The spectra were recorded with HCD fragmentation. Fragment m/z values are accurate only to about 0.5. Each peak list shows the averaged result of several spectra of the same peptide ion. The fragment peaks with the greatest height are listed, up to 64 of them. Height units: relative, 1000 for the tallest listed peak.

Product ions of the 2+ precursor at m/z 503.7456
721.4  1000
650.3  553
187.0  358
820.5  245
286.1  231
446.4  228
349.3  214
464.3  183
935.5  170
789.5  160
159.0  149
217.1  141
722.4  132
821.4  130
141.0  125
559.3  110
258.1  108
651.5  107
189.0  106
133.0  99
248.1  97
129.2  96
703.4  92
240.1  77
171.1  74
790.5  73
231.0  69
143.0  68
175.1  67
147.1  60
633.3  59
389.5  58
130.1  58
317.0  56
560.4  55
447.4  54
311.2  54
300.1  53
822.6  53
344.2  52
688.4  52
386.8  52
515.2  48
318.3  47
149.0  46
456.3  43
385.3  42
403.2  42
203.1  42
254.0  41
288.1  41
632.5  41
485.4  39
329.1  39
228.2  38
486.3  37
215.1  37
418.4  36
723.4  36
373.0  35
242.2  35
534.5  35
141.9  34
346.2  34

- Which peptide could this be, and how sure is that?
  - ADVAWDTTK 99%

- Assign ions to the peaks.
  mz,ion
721.4,y6
650.3,y5
187.0,b2
820.5,y7
286.1,b3
349.3,y3
464.3,y4
935.5,y8
722.4,y6 isotope
821.4,y7 isotope
258.1,a3
651.5,y5 isotope
248.1,y2
129.2,y1-H2O
703.4,y6-H2O
147.1,y1
633.3,y5-NH3
329.1,a4

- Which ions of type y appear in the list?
  y1, y2, y3, y4, y5, y6, y7 and y8.

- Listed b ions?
  b2 and b3.